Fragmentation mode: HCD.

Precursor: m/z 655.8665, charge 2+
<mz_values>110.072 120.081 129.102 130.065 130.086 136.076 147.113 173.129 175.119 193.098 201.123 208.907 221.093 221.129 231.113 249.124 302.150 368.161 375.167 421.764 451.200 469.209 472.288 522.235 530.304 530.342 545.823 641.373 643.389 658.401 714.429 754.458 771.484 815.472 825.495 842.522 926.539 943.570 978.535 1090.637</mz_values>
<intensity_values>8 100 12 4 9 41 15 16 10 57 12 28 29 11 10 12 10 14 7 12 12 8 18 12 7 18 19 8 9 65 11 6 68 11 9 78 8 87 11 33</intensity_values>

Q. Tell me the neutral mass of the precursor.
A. First m/z − 1.00728, then × 2: 1309.718 Da.

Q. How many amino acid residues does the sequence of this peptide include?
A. A total of 11 residues.

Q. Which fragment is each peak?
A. 147.113 y1, 530.342 y4, 658.401 y5, 771.484 y6, 842.522 y7, 421.764 y7++, 943.570 y8, 472.288 y8++, 1090.637 y9, 545.823 y9++, 221.093 b2, 368.161 b3, 469.209 b4, 129.102 y1-H2O, 130.086 y1-NH3, 641.373 y5-NH3, 754.458 y6-NH3, 825.495 y7-NH3, 926.539 y8-NH3, 451.200 b4-H2O, 522.235 b5-H2O, 193.098 a2, 221.129 int FT-CO, 231.113 int FT-H2O, 249.124 int FT, 120.081 Imm-F, 136.076 Imm-Y

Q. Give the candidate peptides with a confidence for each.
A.
  GYFTAIQNLRK (almost certain, 99%)

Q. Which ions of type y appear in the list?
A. y1, y4, y5, y6, y7, y8 and y9.

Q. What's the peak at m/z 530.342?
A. The ion y4 gives the peak at m/z 530.342; it corresponds to the last 4 residues (NLRK), charge 1+.